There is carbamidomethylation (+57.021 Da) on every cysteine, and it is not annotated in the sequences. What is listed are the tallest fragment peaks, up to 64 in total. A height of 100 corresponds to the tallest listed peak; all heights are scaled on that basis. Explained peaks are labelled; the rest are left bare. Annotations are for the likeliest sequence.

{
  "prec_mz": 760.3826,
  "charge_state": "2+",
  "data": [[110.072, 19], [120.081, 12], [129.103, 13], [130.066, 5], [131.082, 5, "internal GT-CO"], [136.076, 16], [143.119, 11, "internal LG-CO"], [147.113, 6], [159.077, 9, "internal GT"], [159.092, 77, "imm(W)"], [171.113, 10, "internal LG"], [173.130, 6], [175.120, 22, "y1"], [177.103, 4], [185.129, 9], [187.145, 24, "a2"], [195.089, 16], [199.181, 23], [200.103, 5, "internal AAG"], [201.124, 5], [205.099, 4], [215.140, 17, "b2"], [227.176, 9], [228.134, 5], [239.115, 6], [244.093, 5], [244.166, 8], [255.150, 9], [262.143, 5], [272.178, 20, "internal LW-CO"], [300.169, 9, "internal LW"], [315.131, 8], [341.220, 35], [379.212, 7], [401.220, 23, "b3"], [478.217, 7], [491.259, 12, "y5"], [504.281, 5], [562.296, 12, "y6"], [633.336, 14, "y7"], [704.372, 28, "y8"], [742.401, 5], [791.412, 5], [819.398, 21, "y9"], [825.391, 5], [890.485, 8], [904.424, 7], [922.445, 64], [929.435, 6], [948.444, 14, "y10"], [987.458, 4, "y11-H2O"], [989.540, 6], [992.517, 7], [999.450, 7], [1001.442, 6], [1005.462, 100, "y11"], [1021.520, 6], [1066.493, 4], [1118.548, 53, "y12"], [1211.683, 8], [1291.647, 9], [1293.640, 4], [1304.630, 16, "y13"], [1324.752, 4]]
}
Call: TLWLGEDAAAGTASR via the M+1 peak
Conf.: fairly high
Monoisotopic mass: 1517.7474 Da | Cleavages seen: 10 of 14 | Measured neutral mass: 1518.751 Da (M+1 peak)

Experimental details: Source organism: Streptomyces rimosus subsp. rimosus. Recorded for this sample: material: cells. Enzymatic digestion was performed using trypsin. The experiment used Q Exactive HF as its mass spectrometer. Fragment peaks have been charge-reduced to 1+ wherever their charge could be determined.